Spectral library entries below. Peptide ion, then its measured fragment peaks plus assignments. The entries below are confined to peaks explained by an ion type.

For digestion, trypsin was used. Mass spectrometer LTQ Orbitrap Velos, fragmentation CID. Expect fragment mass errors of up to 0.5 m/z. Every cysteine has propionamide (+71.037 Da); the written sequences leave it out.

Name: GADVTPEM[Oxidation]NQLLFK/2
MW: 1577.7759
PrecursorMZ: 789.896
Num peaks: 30
244.1 2 b3+
294.2 4 y2+
315.2 3 a4+
343.2 4 b4+
407.3 3 y3+
416.2 6 a5+
426.2 6 b5-H2O+
427.3 2 b5-H2O+ M+1
444.2 22 b5+
445.2 5 b5+ M+1
520.4 2 y4+
568.5 23 y9++
619.0 30 y10++
668.5 6 y11++
670.4 2 b7+
762.6 5 y6+
763.6 2 y6+ M+1
781.1 26 precursor-H2O++
909.6 3 y7+
1059.4 2 b10+
1135.7 100 y9+
1136.6 59 y9+ M+1
1172.6 4 b11+
1173.7 2 b11+ M+1
1236.7 24 y10+
1237.7 14 y10+ M+1
1268.7 2 b12-NH3+
1285.6 9 b12+
1286.7 4 b12+ M+1
1432.6 5 b13+
Certainty: high